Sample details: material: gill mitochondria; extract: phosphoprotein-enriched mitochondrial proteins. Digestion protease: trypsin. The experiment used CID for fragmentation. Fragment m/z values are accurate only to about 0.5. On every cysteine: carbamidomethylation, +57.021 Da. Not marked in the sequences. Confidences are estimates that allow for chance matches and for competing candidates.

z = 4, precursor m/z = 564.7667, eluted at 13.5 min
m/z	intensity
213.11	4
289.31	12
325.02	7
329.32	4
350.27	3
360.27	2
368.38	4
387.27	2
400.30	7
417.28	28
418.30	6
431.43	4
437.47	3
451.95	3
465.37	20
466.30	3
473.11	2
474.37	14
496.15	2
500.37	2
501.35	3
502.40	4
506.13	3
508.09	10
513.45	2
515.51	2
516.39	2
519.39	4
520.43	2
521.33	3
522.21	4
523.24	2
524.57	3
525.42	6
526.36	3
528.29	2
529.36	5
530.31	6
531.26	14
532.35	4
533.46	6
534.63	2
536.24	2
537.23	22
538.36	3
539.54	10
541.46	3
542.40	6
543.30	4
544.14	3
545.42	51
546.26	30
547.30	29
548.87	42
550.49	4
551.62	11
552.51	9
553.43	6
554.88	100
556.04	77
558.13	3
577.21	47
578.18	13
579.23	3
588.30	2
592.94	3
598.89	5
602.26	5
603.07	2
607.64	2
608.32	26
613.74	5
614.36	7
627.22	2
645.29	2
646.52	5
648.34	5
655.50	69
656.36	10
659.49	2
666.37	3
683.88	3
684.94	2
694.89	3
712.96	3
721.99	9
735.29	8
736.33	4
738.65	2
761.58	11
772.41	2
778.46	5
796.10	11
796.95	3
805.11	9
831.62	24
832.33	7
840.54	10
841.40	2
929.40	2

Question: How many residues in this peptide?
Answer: 21 residues.

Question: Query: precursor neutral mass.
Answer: Take the m/z, subtract 1.00728, multiply what remains by 4, and you get 2255.038 Da.

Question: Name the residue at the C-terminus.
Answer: Arginine [R].

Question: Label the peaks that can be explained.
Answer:
289.31,y5++
360.27,y3
417.28,y4
418.30,y4 13C
474.37,y9++
508.09,b14+++
531.26,y10++
577.21,y5
578.18,y5 13C
648.34,y6
655.50,b12++
735.29,y7
736.33,y7 13C
761.58,b14++
796.10,b15-H2O++
805.11,b15++
831.62,b16-H2O++
840.54,b16++

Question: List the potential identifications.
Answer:
* TSSQKPHSLQTNPDSACGNAR (near certain, 99%)

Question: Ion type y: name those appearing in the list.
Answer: y3, y4, y5, y6, y7, y9 and y10.

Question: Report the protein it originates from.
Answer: TIR domain-containing protein (A0A8W8I7F0), residues 56 to 76; the same sequence is also encoded elsewhere (other genes: 1).

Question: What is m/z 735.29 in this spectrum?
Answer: m/z 735.29 corresponds to y7, i.e. the last 7 residues (SACGNAR), charge 1+.